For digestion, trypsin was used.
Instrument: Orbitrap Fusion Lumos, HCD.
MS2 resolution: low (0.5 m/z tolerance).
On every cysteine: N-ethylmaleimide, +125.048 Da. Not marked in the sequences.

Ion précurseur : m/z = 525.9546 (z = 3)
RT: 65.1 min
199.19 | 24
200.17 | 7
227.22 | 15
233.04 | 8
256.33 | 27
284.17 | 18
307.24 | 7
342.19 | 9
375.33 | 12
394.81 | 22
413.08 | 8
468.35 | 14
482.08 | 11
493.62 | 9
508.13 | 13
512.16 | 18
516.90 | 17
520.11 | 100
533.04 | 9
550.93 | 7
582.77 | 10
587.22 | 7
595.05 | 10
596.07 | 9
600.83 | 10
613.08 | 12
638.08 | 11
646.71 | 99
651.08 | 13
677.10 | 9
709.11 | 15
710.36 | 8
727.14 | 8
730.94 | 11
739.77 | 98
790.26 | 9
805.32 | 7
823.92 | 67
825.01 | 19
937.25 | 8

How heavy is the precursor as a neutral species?
Computed: 1574.842 Da. Method: (m/z − 1.00728) × 3.

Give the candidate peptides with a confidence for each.
PWQRPALNTHLSR (prob. 0.99)

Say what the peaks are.
b2 (284.17) | y5 2+ (307.24) | y3 (375.33) | b8 2+ (482.08) | y12 3+ (493.62) | y4 (512.16) | p-H2O 3+ (520.11) | b9 2+ (533.04) | y10 2+ (582.77) | y5 (613.08) | y11 2+ (646.71) | y12-H2O 2+ (730.94) | y12 2+ (739.77)

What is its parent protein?
Sucrase-isomaltase, intestinal (Mgam, A0A571BF69), residues 2587 to 2599.

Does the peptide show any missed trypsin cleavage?
No missed sites.

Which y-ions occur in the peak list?
y3, y4, y5, y10, y11 and y12.

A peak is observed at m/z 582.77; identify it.
The peak at m/z 582.77 is assigned to y10 2+, which represents the last 10 residues (RPALNTHLSR), charge 2+.